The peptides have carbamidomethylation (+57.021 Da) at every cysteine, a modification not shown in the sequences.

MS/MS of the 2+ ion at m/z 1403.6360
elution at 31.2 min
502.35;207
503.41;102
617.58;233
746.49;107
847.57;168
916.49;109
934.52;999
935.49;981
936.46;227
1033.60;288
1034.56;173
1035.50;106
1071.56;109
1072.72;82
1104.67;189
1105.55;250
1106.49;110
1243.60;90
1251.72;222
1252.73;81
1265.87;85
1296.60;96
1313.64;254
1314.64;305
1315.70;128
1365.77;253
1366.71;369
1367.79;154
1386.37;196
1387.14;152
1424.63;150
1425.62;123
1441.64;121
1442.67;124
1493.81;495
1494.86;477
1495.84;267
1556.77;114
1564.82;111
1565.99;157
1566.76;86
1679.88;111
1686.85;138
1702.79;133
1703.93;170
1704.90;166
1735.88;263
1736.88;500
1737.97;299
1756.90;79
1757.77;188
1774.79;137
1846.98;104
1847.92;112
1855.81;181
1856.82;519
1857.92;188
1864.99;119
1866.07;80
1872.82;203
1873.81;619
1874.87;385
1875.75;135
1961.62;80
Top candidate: VCYLDEYQGNAGANFAVSTEN[Deamidated]GGLGAK (0.80)
Neutral mass: 2805.257 Da
Peak assignments: 502.35 is y6; 617.58 is y13-H2O++ or y7; 746.49 is y8; 847.57 is y9; 916.49 is y10-H2O; 934.52 is y10; 1033.60 is y11; 1034.56 is y11 iso1; 1071.56 is b8; 1072.72 is b8 iso1; 1104.67 is y12; 1251.72 is y13; 1252.73 is y13 iso1; 1296.60 is b11-NH3; 1313.64 is b11; 1365.77 is y14; 1424.63 is b13-NH3; 1425.62 is b13-NH3 iso1; 1441.64 is b13; 1442.67 is b13 iso1; 1493.81 is y16; 1494.86 is y16 iso1; 1564.82 is y17; 1702.79 is b15; 1703.93 is b15 iso1; 1735.88 is y19; 1756.90 is b16-NH3; 1846.98 is y20-NH3; 1847.92 is y20-NH3 iso1; 1855.81 is b17-NH3; 1872.82 is b17

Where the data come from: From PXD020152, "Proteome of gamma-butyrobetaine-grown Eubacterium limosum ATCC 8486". This one is from Eubacterium limosum. Cells lysed (RIPA, urea/thiourea), TCA precipitated, reduced, alkylated, trypsin digested; online 2D LC (high-pH C18 in 8 fractions, then low-pH C18) on Orbitrap Fusion, data-dependent MS/MS. Recorded for this sample: strain: ATCC 8486; genome: CP019962.1; material: cells; treatment: gamma-butyrobetaine as growth substrate; dose: 50 mM; medium: defined anaerobic low salt medium. The peptides result from digestion with trypsin. Which instrument? Orbitrap Fusion. MS2 resolution: low (0.5 m/z tolerance).